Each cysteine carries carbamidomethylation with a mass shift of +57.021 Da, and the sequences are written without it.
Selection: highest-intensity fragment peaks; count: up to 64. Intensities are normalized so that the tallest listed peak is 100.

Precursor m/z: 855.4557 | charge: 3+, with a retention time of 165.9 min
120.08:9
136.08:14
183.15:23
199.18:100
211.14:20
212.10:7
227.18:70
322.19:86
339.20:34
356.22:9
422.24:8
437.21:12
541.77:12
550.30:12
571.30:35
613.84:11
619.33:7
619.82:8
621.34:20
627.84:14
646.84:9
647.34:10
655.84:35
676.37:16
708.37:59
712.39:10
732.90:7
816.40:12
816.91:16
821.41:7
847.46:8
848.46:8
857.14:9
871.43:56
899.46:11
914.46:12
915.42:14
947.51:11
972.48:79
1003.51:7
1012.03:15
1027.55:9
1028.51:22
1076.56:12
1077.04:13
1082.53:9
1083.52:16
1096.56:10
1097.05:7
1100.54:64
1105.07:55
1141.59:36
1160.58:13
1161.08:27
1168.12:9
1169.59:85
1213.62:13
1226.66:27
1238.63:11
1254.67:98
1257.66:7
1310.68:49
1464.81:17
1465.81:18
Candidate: LLEGEESRINLPIQTYSALN[Deamidated]FR
How sure: secure
PTMs: deamidation on N20; Molecular formula: C114H182N30O37; Precursor mass error: +6.6 ppm; Matched intensity: 86%; Backbone bonds with an ion: 17 of 21; Protein match: Desmin (DES, P17661); Location: 408-429; Measured neutral mass: 2563.345 Da
Peak assignments:
120.08:9 "immonium F"
136.08:14 "immonium Y"
183.15:23 "internal-LP-CO"
199.18:100 "a2"
211.14:20 "internal-LP"
212.10:7 "unassigned"
227.18:70 "b2"
322.19:86 "y2"
339.20:34 "internal-PIQ"
356.22:9 "b3"
422.24:8 "unassigned"
437.21:12 "y3"
541.77:12 "y9-H2O^2"
550.30:12 "y4"
571.30:35 "b10^2"
613.84:11 "unassigned"
619.33:7 "b11-NH3^2"
619.82:8 "b11-NH3^2 isotope"
621.34:20 "y5"
627.84:14 "b11^2"
646.84:9 "y11-H2O^2"
647.34:10 "y11-H2O^2 isotope"
655.84:35 "y11^2"
676.37:16 "b12^2"
708.37:59 "y6"
712.39:10 "y12^2"
732.90:7 "b13^2"
816.40:12 "unassigned"
816.91:16 "unassigned"
821.41:7 "unassigned"
847.46:8 "b15^2"
848.46:8 "unassigned"
857.14:9 "unassigned"
871.43:56 "y7"
899.46:11 "unassigned"
914.46:12 "b8"
915.42:14 "unassigned"
947.51:11 "y16^2"
972.48:79 "y8"
1003.51:7 "unassigned"
1012.03:15 "y17^2"
1027.55:9 "unassigned"
1028.51:22 "unassigned"
1076.56:12 "y18^2"
1077.04:13 "unassigned"
1082.53:9 "y9-H2O"
1083.52:16 "y9-NH3"
1096.56:10 "y19-NH3^2"
1097.05:7 "unassigned"
1100.54:64 "y9"
1105.07:55 "y19^2"
1141.59:36 "b10"
1160.58:13 "y20-H2O^2"
1161.08:27 "y20-NH3^2"
1168.12:9 "unassigned"
1169.59:85 "y20^2"
1213.62:13 "y10"
1226.66:27 "unassigned"
1238.63:11 "unassigned"
1254.67:98 "b11"
1257.66:7 "unassigned"
1310.68:49 "y11"
1464.81:17 "b13"
1465.81:18 "b13 isotope"

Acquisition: Organism: Homo sapiens. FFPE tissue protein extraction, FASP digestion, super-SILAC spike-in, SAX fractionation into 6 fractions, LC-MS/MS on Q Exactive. Conditions of this sample: material: FFPE prostate tissue; extract: whole cell protein extract; method: super-SILAC spike-in, SAX fractionation, Q Exactive. Enzyme used for proteolysis: trypsin. Fragmentation used: HCD.